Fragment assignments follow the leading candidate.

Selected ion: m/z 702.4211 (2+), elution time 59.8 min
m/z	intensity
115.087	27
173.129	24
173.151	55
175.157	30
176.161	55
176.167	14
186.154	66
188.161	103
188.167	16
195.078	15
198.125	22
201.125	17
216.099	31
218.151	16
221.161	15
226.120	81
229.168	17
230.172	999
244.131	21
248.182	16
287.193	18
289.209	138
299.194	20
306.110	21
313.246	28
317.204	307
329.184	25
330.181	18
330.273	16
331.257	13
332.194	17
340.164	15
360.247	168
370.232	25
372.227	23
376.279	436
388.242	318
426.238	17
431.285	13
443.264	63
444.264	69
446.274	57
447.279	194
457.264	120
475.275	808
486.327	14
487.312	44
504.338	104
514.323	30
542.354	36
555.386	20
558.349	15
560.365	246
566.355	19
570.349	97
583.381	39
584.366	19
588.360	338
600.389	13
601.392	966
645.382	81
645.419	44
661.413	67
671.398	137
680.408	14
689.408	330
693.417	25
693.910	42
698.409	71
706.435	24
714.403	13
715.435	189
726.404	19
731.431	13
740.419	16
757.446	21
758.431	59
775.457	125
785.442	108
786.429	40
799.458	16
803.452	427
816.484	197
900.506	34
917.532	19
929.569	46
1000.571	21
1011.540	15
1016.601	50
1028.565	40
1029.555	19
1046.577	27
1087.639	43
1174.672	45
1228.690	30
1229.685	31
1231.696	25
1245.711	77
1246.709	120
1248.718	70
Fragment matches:
376.279 y1 +K(tmt)
504.338 y2 +Q
601.392 y3 +P
715.435 y4 +N
816.484 y5 +T
929.569 y6 +I
1016.601 y7 +S
1087.639 y8 +A
317.204 b1 +(tmt)-S
388.242 b2 +A
475.275 b3 +S
588.360 b4 +I
689.408 b5 +T
803.452 b6 +N
900.506 b7 +P
1028.565 b8 +Q
486.327 y2-H2O
487.312 y2-NH3
583.381 y3-H2O
584.366 y3-NH3
698.409 y4-NH3
799.458 y5-NH3
370.232 b2-H2O
457.264 b3-H2O
570.349 b4-H2O
671.398 b5-H2O
785.442 b6-H2O
786.429 b6-NH3
1011.540 b8-NH3
289.209 a1
360.247 a2
447.279 a3
560.365 a4
661.413 a5
775.457 a6
1000.571 a8
693.417 prec-H2O 2+
693.910 prec-NH3 2+
173.129 internal SI-CO
198.125 internal PQ-CO
201.125 internal SI
216.099 internal TN
226.120 internal PQ
329.184 internal ITN
340.164 internal NPQ
426.238 internal ITNP
230.172 tag ion
Leading candidate: (tmt)-SASITNPQK(tmt) (99%)
PTMs: a TMT 6/10/11-plex tag on the N-terminus and a TMT 6/10/11-plex tag on K9
Elemental formula: C55[13C]8H108N14[15N]2O19
Intensity explained: 81%
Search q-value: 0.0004
From protein: Ribonucleoside-diphosphate reductase (Dhaf_0267, B8G0R6)
Position in protein: 1109-1117
Organism: Desulfitobacterium hafniense
Observed mass: 1402.828 Da
Residues whose order the peaks leave open: none

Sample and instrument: The sample was prepared from Desulfitobacterium hafniense DCB-2. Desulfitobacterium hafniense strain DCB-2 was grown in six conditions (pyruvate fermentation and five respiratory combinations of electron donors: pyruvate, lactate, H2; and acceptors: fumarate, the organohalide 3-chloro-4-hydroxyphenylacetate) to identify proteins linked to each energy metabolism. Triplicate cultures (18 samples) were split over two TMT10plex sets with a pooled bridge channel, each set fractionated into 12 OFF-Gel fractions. Conditions of this sample: strain: DCB-2; material: cells; extract: OFF-Gel peptide fraction; fraction: 12. Peptides were generated by digestion with trypsin. The mass spectrometer used was Orbitrap Fusion Lumos, with HCD as the fragmentation method.